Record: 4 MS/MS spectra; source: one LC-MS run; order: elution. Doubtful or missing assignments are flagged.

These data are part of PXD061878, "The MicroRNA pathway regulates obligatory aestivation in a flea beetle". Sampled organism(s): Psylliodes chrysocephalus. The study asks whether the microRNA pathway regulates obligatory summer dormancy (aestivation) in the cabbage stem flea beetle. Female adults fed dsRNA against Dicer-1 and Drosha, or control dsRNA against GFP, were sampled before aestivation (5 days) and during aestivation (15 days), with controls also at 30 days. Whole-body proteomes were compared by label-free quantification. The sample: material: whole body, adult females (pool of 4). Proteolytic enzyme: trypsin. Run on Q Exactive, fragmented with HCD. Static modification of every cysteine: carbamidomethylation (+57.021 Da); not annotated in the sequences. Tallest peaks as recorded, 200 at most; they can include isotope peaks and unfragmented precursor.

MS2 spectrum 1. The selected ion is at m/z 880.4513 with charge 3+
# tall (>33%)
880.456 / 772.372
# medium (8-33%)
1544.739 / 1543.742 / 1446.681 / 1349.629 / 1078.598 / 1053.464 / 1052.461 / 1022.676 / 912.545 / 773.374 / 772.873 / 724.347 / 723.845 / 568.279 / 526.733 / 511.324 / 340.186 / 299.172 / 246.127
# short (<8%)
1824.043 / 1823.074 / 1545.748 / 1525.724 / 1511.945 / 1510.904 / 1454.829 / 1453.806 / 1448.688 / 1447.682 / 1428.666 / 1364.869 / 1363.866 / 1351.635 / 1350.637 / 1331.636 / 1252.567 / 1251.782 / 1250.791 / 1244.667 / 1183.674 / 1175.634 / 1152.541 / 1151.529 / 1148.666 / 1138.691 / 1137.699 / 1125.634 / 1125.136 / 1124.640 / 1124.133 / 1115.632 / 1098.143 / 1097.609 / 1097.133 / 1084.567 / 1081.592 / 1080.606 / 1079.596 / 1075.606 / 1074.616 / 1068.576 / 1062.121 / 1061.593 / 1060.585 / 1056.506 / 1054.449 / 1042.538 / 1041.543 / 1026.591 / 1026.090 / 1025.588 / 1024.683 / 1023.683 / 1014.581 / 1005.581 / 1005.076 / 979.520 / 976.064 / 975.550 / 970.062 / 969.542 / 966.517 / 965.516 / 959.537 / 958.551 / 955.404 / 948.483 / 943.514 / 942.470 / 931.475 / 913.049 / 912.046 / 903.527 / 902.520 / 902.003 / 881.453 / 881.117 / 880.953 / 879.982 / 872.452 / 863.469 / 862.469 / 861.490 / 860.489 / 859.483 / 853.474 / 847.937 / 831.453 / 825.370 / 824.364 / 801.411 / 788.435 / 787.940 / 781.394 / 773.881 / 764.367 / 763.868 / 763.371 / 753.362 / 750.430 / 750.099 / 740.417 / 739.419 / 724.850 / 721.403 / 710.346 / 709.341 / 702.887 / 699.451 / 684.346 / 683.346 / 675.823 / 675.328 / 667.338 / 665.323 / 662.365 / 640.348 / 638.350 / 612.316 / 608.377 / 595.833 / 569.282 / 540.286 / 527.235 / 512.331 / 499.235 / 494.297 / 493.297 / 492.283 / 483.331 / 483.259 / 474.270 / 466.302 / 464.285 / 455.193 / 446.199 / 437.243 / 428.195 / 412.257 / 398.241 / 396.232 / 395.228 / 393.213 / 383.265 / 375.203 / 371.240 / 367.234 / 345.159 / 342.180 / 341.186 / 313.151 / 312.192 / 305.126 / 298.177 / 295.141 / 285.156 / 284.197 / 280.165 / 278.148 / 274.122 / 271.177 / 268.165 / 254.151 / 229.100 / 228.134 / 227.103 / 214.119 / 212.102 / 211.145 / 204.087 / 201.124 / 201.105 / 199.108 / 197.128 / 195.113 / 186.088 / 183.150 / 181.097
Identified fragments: 709.341 is y5, 824.364 is y6, 955.404 is y7, 1052.461 is y8, 526.733 is y8²⁺, 1151.529 is y9, 1252.567 is y10, 1349.629 is y11, 675.328 is y11²⁺, 1446.681 is y12, 723.845 is y12²⁺, 186.088 is b2, 299.172 is b3, 412.257 is b4, 511.324 is b5, 608.377 is b6, 739.419 is b7, 965.516 is b9, 1078.598 is b10, 1331.636 is y11-H2O, 1428.666 is y12-H2O, 395.228 is b4-NH3, 494.297 is b5-NH3, 721.403 is b7-H2O, 948.483 is b9-NH3, 1060.585 is b10-H2O, 271.177 is a3, 483.331 is a5, 280.165 is internal PTV-H2O, 284.197 is internal GII, 298.177 is internal PTV, 340.186 is internal PEL, 383.265 is internal GIIV, 455.193 is internal PMPE, 492.283 is internal PPTVP, 568.279 is internal PMPEL, 341.186 is internal PEL M+1, 396.232 is b4-NH3 M+1, 512.331 is b5 M+1, 527.235 is y8²⁺ M+1, 569.282 is internal PMPEL M+1, 710.346 is y5 M+1, 724.347 is y12²⁺ M+1, 724.850 is y12²⁺ M+2, 740.417 is b7 M+1, 825.370 is y6 M+1, 966.517 is b9 M+1, 1053.464 is y8 M+1, 1061.593 is b10-H2O M+1, 1079.596 is b10 M+1, 1080.606 is b10 M+2, 1152.541 is y9 M+1, 1350.637 is y11 M+1, 1351.635 is y11 M+2, 1447.682 is y12 M+1, 1448.688 is y12 M+2
Top candidate: QGIIVPMPELP[Oxidation]PPTVPMDYNWAR selected as M+2 (tentative); or QGIIVPM[Oxidation]PELPPPTVPMDYNWAR selected as M+2 (doubtful)

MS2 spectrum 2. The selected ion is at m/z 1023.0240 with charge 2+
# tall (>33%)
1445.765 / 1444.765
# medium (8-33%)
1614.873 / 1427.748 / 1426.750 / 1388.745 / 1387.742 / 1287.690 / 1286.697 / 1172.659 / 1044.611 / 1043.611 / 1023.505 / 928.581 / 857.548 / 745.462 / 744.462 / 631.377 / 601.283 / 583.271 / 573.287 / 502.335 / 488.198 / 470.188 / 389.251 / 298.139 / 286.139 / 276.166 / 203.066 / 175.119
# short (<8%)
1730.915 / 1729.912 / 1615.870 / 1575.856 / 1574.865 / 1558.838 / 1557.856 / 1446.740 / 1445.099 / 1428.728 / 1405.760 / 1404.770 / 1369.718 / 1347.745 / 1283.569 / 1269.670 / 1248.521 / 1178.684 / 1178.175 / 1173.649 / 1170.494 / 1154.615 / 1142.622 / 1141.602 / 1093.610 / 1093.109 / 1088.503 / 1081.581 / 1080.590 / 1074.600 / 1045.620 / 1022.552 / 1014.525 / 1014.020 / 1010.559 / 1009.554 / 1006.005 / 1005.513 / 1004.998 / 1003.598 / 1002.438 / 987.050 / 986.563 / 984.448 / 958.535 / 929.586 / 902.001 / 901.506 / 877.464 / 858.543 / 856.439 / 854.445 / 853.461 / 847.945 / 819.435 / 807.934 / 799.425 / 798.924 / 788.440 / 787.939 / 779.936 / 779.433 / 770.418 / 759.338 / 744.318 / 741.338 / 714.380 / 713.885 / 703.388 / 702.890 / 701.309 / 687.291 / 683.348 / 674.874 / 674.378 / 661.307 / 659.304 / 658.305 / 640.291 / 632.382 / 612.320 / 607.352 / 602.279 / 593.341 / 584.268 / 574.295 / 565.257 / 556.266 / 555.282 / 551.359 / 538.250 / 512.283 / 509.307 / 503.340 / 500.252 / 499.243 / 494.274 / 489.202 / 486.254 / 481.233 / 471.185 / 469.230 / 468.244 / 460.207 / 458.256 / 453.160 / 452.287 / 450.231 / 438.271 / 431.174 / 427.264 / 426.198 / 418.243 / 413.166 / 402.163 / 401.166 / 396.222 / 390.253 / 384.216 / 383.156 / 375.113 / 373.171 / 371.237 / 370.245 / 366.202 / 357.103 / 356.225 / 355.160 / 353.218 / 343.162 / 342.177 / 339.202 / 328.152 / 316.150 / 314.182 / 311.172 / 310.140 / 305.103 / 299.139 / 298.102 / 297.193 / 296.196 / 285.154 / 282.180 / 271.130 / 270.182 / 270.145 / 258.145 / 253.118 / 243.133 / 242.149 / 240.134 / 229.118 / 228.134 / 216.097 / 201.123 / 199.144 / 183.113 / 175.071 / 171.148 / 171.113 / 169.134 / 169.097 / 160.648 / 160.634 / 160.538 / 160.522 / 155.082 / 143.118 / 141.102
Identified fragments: none made
Top candidate: no peptide assigned

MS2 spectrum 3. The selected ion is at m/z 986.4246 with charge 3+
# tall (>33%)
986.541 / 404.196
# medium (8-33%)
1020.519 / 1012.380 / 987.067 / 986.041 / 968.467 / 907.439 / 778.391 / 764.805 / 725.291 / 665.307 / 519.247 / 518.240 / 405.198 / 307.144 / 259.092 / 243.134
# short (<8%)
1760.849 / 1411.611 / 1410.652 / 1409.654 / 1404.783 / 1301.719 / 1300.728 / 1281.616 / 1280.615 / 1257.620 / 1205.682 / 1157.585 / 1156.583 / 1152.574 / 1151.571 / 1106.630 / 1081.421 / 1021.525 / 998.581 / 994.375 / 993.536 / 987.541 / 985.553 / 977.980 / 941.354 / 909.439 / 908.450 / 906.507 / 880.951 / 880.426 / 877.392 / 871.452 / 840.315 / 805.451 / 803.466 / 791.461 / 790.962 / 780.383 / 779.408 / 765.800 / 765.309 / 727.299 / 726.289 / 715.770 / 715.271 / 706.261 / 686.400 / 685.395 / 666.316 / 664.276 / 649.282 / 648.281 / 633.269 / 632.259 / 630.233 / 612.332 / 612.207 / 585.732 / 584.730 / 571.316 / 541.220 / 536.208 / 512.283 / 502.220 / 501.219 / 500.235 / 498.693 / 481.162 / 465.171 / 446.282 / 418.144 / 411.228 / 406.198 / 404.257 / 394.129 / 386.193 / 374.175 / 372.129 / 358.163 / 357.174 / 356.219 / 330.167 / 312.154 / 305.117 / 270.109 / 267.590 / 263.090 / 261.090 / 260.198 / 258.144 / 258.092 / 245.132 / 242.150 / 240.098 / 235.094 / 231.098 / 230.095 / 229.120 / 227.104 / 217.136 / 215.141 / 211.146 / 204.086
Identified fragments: 307.144 is y2, 404.196 is y3, 518.240 is y4, 665.307 is y5, 778.391 is y6, 907.439 is y7, 1020.519 is y8, 1151.571 is y9, 1280.615 is y10, 1409.654 is y11, 263.090 is b2, 394.129 is b3, 465.171 is b4, 612.207 is b5, 725.291 is b6, 840.315 is b7, 941.354 is b8, 1012.380 is b9, 501.219 is y4-NH3, 648.281 is y5-NH3, 994.375 is b9-H2O, 235.094 is a2, 215.141 is internal LE-CO, 217.136 is internal ML-CO, 229.120 is internal ID, 230.095 is internal PC-CO, 231.098 is internal EE-CO, 243.134 is internal LE, 245.132 is internal ML, 258.092 is internal PC, 259.092 is internal EE, 261.090 is internal EM, 312.154 is internal IDT-H2O, 330.167 is internal IDT, 356.219 is internal LEI, 358.163 is internal VEE, 374.175 is internal EML, 481.162 is internal MMAM[Oxidation], 405.198 is y3 M+1, 406.198 is y3 M+2, 502.220 is y4-NH3 M+1, 519.247 is y4 M+1, 649.282 is y5-NH3 M+1, 666.316 is y5 M+1, 726.289 is b6 M+1, 727.299 is b6 M+2, 908.450 is y7 M+1, 1021.525 is y8 M+1, 1152.574 is y9 M+1, 1281.616 is y10 M+1, 1410.652 is y11 M+1
Top candidate: MMMAM[Oxidation]IDTACSSTVEEMLEIFNPCK selected as M+2 (fairly confident); or MMM[Oxidation]AMIDTACSSTVEEMLEIFNPCK selected as M+2 (doubtful)
Calculated monoisotopic mass: 2954.2372 Da | Bond coverage: 18 of 24

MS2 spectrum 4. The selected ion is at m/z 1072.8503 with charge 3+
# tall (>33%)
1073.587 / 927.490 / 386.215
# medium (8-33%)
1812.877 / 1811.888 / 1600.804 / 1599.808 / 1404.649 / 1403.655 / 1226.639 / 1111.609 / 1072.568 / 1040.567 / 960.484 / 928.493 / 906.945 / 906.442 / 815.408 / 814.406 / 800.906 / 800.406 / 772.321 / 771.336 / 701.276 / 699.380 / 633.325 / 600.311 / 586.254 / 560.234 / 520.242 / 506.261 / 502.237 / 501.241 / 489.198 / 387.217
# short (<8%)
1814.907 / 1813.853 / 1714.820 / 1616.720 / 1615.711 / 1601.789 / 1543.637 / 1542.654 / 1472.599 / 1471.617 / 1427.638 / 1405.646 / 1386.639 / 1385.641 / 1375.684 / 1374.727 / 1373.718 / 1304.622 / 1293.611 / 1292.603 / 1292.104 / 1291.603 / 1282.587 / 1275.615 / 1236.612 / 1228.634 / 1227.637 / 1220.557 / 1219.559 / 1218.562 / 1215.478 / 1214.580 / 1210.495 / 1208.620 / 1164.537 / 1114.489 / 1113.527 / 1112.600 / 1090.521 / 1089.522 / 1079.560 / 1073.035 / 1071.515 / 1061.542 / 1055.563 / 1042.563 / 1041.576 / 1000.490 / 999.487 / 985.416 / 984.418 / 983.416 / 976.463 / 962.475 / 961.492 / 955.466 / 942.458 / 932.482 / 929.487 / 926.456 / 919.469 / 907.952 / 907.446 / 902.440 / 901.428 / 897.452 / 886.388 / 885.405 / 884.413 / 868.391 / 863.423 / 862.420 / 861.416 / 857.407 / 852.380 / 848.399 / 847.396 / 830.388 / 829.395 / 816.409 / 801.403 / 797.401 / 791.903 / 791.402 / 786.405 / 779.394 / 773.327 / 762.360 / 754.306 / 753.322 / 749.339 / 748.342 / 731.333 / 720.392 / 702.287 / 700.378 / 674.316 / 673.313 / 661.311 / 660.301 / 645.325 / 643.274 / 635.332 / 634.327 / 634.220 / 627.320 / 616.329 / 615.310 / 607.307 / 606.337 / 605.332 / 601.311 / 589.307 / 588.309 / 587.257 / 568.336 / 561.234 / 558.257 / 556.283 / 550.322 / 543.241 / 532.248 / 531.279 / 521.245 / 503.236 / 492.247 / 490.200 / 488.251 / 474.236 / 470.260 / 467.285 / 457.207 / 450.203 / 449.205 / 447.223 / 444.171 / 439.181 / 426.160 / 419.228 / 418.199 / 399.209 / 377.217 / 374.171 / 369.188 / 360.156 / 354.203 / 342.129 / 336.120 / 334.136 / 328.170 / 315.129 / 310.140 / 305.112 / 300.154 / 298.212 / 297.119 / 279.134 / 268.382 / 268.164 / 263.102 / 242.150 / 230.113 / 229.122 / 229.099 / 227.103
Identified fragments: 386.215 is y3, 501.241 is y4, 600.311 is y5, 699.380 is y6, 814.406 is y7, 927.490 is y8, 1040.567 is y9, 1111.609 is y10, 1226.639 is y11, 1373.718 is y12, 1599.808 is y14, 800.406 is y14²⁺, 1714.820 is y15, 1811.888 is y16, 906.442 is y16²⁺, 1291.603 is y23²⁺, 242.150 is b3, 520.242 is b5, 633.325 is b6, 861.416 is b8, 960.484 is b9, 1089.522 is b10, 1218.562 is b11, 1403.655 is b13, 1615.711 is b15, 369.188 is y3-NH3, 1208.620 is y11-H2O, 791.402 is y14-H2O²⁺, 791.903 is y14-NH3²⁺, 897.452 is y16-H2O²⁺, 1282.587 is y23-H2O²⁺, 502.237 is b5-H2O, 615.310 is b6-H2O, 1385.641 is b13-H2O, 492.247 is a5, 605.332 is a6, 227.103 is internal PE, 229.099 is internal PM, 263.102 is internal FD, 297.119 is internal EGQ-H2O, 298.212 is internal AIL, 300.154 is internal DAI, 310.140 is internal PDP, 315.129 is internal EGQ, 328.170 is internal PMV, 336.120 is internal GYD, 342.129 is internal DPE, 360.156 is internal MVE, 374.171 is internal PEF, 439.181 is internal PDPE, 444.171 is internal EEGQ, 447.223 is internal FDAI, 449.205 is internal LGYD, 489.198 is internal MVEE, 560.234 is internal PEFDA, 586.254 is internal PMVEE, 643.274 is internal PMVEEG, 701.276 is internal PDPEFD, 387.217 is y3 M+1, 490.200 is internal MVEE M+1, 503.236 is b5-H2O M+1, 521.245 is b5 M+1, 561.234 is internal PEFDA M+1, 587.257 is internal PMVEE M+1, 601.311 is y5 M+1, 606.337 is a6 M+1, 634.327 is b6 M+1, 635.332 is b6 M+2, 700.378 is y6 M+1, 800.906 is y14²⁺ M+1, 801.403 is y14²⁺ M+2, 815.408 is y7 M+1, 816.409 is y7 M+2, 862.420 is b8 M+1, 863.423 is b8 M+2, 906.945 is y16²⁺ M+1, 907.446 is y16²⁺ M+2, 907.952 is y16²⁺ M+3, 928.493 is y8 M+1, 961.492 is b9 M+1, 1041.576 is y9 M+1, 1090.521 is b10 M+1, 1219.559 is b11 M+1, 1220.557 is b11 M+2, 1227.637 is y11 M+1, 1228.634 is y11 M+2, 1292.104 is y23²⁺ M+1, 1292.603 is y23²⁺ M+2, 1374.727 is y12 M+1, 1386.639 is b13-H2O M+1, 1404.649 is b13 M+1, 1405.646 is b13 M+2, 1600.804 is y14 M+1, 1616.720 is b15 M+1, 1812.877 is y16 M+1
Top candidate: ALGYDLPMVEEGQPDPEFDAILDVVDPNR selected as M+2 (confident)
Calculated monoisotopic mass: 3213.5176 Da | Bond coverage: 20 of 28